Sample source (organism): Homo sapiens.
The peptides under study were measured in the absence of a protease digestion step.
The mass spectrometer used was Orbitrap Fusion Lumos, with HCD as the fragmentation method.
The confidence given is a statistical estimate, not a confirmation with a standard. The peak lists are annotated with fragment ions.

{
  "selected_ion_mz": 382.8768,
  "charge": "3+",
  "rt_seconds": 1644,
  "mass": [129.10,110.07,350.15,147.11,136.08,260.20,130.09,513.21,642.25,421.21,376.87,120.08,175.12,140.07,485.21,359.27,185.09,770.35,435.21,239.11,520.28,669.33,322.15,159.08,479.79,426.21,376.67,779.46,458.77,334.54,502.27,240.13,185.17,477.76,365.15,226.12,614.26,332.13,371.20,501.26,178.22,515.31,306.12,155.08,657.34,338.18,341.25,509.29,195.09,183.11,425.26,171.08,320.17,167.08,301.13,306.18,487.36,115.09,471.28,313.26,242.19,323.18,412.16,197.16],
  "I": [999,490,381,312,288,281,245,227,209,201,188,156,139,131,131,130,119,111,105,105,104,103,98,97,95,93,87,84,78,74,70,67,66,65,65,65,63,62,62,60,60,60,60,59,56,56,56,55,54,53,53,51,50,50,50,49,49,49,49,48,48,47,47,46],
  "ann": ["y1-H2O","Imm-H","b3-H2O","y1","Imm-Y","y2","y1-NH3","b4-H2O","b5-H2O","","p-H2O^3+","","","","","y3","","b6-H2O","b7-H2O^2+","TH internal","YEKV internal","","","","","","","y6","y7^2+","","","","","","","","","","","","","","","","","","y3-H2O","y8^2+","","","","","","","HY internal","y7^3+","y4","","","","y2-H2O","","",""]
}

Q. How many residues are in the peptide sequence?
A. It has 9 residues.

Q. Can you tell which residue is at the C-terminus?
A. The residue is lysine (K).

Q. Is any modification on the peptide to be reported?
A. No, there is none to report.

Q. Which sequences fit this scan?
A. ETHYEKVLK
ID confidence: confident, 99%
Lower-ranked matches: none